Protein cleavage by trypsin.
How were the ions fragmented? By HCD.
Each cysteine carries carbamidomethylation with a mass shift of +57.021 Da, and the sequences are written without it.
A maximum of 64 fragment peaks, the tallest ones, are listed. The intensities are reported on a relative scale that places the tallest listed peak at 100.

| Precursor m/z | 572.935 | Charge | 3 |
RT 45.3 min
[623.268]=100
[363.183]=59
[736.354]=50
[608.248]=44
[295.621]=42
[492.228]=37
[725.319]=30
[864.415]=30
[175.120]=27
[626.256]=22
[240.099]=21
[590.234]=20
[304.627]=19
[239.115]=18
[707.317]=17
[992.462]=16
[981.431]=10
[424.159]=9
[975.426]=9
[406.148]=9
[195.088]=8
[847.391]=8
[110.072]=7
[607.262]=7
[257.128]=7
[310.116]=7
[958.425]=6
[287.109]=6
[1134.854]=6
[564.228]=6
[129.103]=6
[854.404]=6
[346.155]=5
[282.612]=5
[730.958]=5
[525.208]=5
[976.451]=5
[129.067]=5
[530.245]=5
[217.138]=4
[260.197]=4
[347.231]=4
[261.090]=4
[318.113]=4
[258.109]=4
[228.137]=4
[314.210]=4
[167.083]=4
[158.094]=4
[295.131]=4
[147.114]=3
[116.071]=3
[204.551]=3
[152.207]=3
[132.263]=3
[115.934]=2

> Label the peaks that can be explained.
175.120 is y1 +R, 363.183 is y3 +GM, 492.228 is y4 +E, 623.268 is y5 +M, 736.354 is y6 +I, 864.415 is y7 +Q, 992.462 is y8 +Q, 195.088 is b2 +HG, 310.116 is b3 +N(deam), 424.159 is b4 +N, 525.208 is b5 +T, 626.256 is b6 +T, 725.319 is b7 +V, 981.431 is b9 +QQ, 158.094 is y1-NH3, 346.155 is y3-NH3, 847.391 is y7-NH3, 406.148 is b4-H2O, 608.248 is b6-H2O, 304.627 is b6-H2O++, 707.317 is b7-H2O, 228.137 is internal VQ, 257.128 is internal QQ, 261.090 is internal ME, 318.113 is internal MEG, 110.072 is Imm-H

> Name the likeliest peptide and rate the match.
HGN(deam)NTTVQQIMEGMR - fairly high, 90%; else HGNN(deam)TTVQQIMEGMR - very low, 10%